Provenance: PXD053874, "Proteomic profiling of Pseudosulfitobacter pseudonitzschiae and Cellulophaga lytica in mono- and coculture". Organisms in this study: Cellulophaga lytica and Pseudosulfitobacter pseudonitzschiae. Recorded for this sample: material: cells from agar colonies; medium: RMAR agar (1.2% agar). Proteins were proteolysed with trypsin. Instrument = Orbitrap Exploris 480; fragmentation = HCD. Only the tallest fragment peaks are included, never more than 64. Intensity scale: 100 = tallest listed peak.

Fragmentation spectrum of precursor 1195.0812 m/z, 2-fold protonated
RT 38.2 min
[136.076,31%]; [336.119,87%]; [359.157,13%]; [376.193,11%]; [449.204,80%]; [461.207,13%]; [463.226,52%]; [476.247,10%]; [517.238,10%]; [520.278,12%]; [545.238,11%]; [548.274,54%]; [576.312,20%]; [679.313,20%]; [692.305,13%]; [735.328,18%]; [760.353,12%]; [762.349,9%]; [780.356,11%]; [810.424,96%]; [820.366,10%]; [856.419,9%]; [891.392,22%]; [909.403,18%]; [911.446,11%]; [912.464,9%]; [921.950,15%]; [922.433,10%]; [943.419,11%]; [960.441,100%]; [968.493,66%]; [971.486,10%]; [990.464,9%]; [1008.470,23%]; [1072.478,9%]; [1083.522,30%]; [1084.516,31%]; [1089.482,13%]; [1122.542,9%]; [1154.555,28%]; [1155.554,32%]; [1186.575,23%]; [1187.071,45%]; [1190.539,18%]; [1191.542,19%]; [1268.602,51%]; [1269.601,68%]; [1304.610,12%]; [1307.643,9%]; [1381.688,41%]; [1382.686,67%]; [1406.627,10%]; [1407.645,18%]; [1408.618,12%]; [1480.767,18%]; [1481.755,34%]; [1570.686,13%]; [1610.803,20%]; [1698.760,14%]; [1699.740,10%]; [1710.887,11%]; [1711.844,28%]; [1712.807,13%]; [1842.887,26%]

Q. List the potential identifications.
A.
#1 DGYLVMTEVLNADGTPHLSNSR | 99%

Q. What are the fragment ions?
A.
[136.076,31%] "Imm-Y"; [336.119,87%] "b3"; [359.157,13%] "?"; [376.193,11%] "y3"; [449.204,80%] "b4"; [461.207,13%] "internal VMTE"; [463.226,52%] "y4"; [476.247,10%] "?"; [517.238,10%] "?"; [520.278,12%] "a5"; [545.238,11%] "?"; [548.274,54%] "b5"; [576.312,20%] "y5"; [679.313,20%] "b6"; [692.305,13%] "?"; [735.328,18%] "?"; [760.353,12%] "?"; [762.349,9%] "b7-18"; [780.356,11%] "b7"; [810.424,96%] "y7"; [820.366,10%] "?"; [856.419,9%] "?"; [891.392,22%] "b8-18"; [909.403,18%] "b8"; [911.446,11%] "?"; [912.464,9%] "?"; [921.950,15%] "?"; [922.433,10%] "?"; [943.419,11%] "?"; [960.441,100%] "?"; [968.493,66%] "y9"; [971.486,10%] "?"; [990.464,9%] "b9-18"; [1008.470,23%] "b9"; [1072.478,9%] "?"; [1083.522,30%] "y10"; [1084.516,31%] "y10 iso1"; [1089.482,13%] "?"; [1122.542,9%] "?"; [1154.555,28%] "y11"; [1155.554,32%] "y11 iso1"; [1186.575,23%] "p-17^2+"; [1187.071,45%] "p-17^2+ iso1"; [1190.539,18%] "?"; [1191.542,19%] "?"; [1268.602,51%] "y12"; [1269.601,68%] "y12 iso1"; [1304.610,12%] "?"; [1307.643,9%] "?"; [1381.688,41%] "y13"; [1382.686,67%] "y13 iso1"; [1406.627,10%] "?"; [1407.645,18%] "?"; [1408.618,12%] "?"; [1480.767,18%] "y14"; [1481.755,34%] "?"; [1570.686,13%] "?"; [1610.803,20%] "?"; [1698.760,14%] "?"; [1699.740,10%] "?"; [1710.887,11%] "?"; [1711.844,28%] "?"; [1712.807,13%] "?"; [1842.887,26%] "?"